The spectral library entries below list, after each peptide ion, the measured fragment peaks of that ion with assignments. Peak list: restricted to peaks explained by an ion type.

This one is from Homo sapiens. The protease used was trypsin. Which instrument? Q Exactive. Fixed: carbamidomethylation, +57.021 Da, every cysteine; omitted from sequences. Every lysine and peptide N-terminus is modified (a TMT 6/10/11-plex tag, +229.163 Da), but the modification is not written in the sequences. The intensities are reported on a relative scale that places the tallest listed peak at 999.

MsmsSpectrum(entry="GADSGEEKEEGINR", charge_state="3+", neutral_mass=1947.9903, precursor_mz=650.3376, peakList=[(112.087, 135, "imm R-NH3"), (158.092, 268, "y1-NH3"), (175.119, 999, "y1"), (230.170, 618, "cleaved tag"), (272.134, 99, "y2-NH3"), (287.190, 77, "b1"), (330.232, 59, "a2"), (358.227, 81, "b2"), (459.266, 229, "y4"), (473.255, 315, "b3"), (537.807, 57, "y7²⁺"), (588.306, 74, "y5"), (616.827, 55, "b8²⁺"), (617.307, 78, "b5"), (681.347, 54, "b9²⁺"), (717.346, 43, "y6"), (718.349, 44, "a6"), (738.872, 72, "y11²⁺"), (745.869, 102, "b10²⁺"), (746.347, 93, "b6"), (774.383, 129, "b11²⁺"), (875.391, 59, "b7")])
Chance of being right: 99%

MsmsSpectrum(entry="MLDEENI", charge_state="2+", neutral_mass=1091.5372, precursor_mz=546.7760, peakList=[(132.102, 118, "y1"), (229.117, 88, "y2-NH3"), (230.170, 451, "cleaved tag"), (245.076, 46, "int(DE)"), (246.144, 31, "y2"), (333.215, 184, "a1"), (361.210, 453, "b1"), (446.298, 96, "a2"), (474.293, 225, "b2"), (589.320, 999, "b3"), (690.366, 229, "a4"), (718.362, 370, "b4"), (819.410, 75, "a5"), (847.403, 118, "b5"), (961.447, 34, "b6")])
Chance of being right: 98%